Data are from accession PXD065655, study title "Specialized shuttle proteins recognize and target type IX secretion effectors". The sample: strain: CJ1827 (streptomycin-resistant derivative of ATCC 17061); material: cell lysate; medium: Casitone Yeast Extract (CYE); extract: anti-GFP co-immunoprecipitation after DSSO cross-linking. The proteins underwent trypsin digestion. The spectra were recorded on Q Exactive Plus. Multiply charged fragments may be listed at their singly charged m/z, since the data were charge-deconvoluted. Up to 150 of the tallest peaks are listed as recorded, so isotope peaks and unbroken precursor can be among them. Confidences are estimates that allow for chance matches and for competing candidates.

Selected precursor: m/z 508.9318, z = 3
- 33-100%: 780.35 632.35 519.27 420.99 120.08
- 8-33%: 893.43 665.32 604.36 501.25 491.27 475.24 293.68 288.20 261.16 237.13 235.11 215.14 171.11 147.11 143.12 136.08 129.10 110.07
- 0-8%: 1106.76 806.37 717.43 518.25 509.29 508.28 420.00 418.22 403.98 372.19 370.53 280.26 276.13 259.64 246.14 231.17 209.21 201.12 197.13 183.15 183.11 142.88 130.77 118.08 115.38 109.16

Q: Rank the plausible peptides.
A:
- RFNTILDFQENK - 99%

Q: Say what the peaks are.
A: 147.11 [y1], 261.16 [y2], 518.25 [y4], 665.32 [y5], 780.35 [y6], 893.43 [y7], 418.22 [b3], 519.27 [b4], 632.35 [b5], 129.10 [y1-H2O], 372.19 [y3-H2O], 501.25 [b4-H2O], 491.27 [a4], 604.36 [a5], 197.13 [internal-TI-H2O], 215.14 [internal-TI], 276.13 [internal-FQ], 120.08 [F immonium]

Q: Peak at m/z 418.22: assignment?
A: The peak at m/z 418.22 is b3: the first 3 residues (RFN), charge 1+.